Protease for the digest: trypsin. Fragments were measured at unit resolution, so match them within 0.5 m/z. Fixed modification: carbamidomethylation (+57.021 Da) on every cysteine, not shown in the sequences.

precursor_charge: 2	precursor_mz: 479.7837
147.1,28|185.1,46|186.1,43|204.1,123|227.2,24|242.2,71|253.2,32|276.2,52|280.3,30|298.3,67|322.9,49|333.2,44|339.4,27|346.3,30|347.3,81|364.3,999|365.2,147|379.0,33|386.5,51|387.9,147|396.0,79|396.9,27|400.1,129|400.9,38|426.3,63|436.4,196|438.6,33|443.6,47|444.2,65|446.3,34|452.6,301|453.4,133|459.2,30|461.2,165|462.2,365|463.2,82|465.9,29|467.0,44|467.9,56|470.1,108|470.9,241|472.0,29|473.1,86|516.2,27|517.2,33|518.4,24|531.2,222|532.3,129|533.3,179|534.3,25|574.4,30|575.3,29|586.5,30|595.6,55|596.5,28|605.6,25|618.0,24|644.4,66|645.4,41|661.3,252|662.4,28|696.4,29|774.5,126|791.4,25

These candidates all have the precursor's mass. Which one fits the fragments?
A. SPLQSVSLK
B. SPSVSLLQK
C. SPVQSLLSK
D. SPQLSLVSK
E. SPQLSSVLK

SPLQSVSLK, option A. Matching the b and y ions to the spectrum gives 11 for A, 5 for B, 6 for C, 9 for D and 8 for E.

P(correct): 0.99
Peak labels:
m/z 661.3: y6
m/z 470.9: prec-H2O++
m/z 436.4: y8++
m/z 533.3: y5
m/z 387.9: y7++
m/z 774.5: y7
m/z 347.3: y3
m/z 242.2: y2-H2O
m/z 298.3: b3
m/z 644.4: y6-NH3
m/z 426.3: b4
m/z 185.1: b2
m/z 446.3: y4
m/z 280.3: b3-H2O
m/z 662.4: y6 isotope
m/z 147.1: y1
m/z 534.3: y5 isotope